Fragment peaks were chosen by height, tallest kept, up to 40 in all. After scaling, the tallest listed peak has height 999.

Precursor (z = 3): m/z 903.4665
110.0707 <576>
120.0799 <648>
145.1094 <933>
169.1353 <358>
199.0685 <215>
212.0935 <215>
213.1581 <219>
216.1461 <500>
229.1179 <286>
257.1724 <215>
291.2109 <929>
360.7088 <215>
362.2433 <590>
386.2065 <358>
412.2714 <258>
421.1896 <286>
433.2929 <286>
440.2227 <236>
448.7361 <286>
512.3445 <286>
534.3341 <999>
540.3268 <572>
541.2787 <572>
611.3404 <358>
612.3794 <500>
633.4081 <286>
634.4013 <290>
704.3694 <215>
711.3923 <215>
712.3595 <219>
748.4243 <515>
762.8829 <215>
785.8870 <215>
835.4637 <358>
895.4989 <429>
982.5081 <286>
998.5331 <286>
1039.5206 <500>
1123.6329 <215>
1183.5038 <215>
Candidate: (itraq4)-APVQAHFGELDNFVGFSDVTAAK(itraq4) - 99%
Modifications: an iTRAQ 4-plex tag on the N-terminus and an iTRAQ 4-plex tag on K23; Precursor error: -2.7 ppm; Intensity explained: 56%; Backbone bonds with an ion: 13 of 22; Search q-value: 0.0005; Taxon: Corchorus olitorius; Precursor neutral mass: 2707.378 Da
Peaks accounted for: 110.0707 (Imm-H), 120.0799 (Imm-F), 145.1094 (cleaved tag), 216.1461 (b1), 229.1179 (LD internal), 291.2109 (y1), 412.2714 (b3), 433.2929 (y3), 534.3341 (y4), 540.3268 (b4), 541.2787 (b9++), 633.4081 (y5), 712.3595 (b12++), 748.4243 (b6), 785.8870 (b13++), 835.4637 (y7), 895.4989 (b7)

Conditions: The sample comes from Corchorus olitorius. The study asks how the extracellular matrix (cell wall) proteome of jute seedlings changes over time after infection with the stem rot fungus Macrophomina phaseolina. An uninfected control and samples taken at 24, 48 and 96 hours post infection were labelled with iTRAQ 4-plex, pooled, split by SCX into eight fractions and analysed by LC-MS/MS, with four biological replicates described. Sample details: run type: fraction series; material: seedling extracellular matrix; extract: CaCl2-extracted cell wall proteins; itraq mix: uninfected control (114), Macrophomina phaseolina infected 24 h (115), 48 h (116), 96 h (117); fraction: SCX fraction 3. Digestion was done with trypsin. Analysis was carried out on TripleTOF 6600.